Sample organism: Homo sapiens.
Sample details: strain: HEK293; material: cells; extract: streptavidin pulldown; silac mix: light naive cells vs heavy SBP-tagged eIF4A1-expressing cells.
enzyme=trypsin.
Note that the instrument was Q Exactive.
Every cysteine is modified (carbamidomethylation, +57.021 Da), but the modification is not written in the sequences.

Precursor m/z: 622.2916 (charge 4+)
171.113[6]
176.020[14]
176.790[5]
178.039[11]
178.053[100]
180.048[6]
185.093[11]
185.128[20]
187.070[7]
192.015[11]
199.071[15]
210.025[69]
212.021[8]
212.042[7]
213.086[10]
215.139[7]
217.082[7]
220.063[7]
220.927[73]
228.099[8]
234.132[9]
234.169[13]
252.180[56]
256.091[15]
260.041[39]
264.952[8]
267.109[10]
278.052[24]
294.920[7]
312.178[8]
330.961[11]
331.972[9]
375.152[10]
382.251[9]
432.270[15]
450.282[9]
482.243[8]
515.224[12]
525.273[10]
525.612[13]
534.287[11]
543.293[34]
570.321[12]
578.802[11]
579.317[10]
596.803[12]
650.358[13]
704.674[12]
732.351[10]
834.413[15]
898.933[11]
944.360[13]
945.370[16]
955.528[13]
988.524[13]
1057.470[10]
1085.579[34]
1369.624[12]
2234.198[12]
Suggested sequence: GSETGSETHESDLAPSDK[Label:13C(6)15N(2)]EAPTPK[Label:13C(6)15N(2)] (prob. 90%)
Modified residues: a heavy SILAC label on K18 and a heavy SILAC label on K24
Formula: C89[13C]12H160N24[15N]4O44
Mass error: -2.2 ppm
Bond coverage: 6 of 23
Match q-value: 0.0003
Protein's organism: Homo sapiens
Order taken from the database: G1-T4, G5-A14, S16-K18, E19-A20, P21-T22, P23-K24
Peaks accounted for: 252.180 y2 | 450.282 y4 | 650.358 y6 | 988.524 y9 | 1085.579 y10 | 543.293 y10^2+ | 704.674 y20^3+ | 375.152 b4 | 234.169 y2-H2O | 432.270 y4-H2O | 534.287 y10-H2O^2+ | 256.091 b3-H2O